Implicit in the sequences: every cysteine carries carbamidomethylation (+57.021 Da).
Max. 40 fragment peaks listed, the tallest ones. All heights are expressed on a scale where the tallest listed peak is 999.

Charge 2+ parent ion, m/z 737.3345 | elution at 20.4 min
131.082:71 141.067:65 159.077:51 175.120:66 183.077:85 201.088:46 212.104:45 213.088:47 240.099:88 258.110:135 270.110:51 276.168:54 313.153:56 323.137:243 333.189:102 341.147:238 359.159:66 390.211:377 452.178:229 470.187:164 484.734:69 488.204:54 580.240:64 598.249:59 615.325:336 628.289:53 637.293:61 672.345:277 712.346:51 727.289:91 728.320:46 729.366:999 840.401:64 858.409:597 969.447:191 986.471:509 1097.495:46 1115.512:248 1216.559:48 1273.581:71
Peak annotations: y1 (175.120), y2 (276.168), y3 (333.189), y4 (390.211), y6 (615.325), y7 (672.345), y8 (729.366), y9 (858.409), y10 (986.471), y11 (1115.512), y12 (1216.559), y13 (1273.581), y13^2 (637.293), b2 (201.088), b3 (258.110), b4 (359.159), b5 (488.204), y8-17 (712.346), y9-18 (840.401), y10-17 (969.447), y10-18^2 (484.734), y11-18 (1097.495), y13-18^2 (628.289), b2-18 (183.077), b3-18 (240.099), b4-18 (341.147), b5-18 (470.187), b6-18 (598.249), b7-18 (727.289), internal GT-28 (131.082), internal GT-18 (141.067), internal GT (159.077), internal GGP (212.104)
Peptide candidates: {"EAGTEQEGGPQGGTR": "firm, 99%"}
Intensity explained: 88%
Protein: KN motif and ankyrin repeat domain-containing protein 4 (KANK4, Q5T7N3)
Protein positions: 503-517
Taxon: Homo sapiens
Measured neutral mass: 1472.654 Da
Order taken from the database: E1-A2, P10-Q11

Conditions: The sample is from Homo sapiens. The fragments were produced by HCD.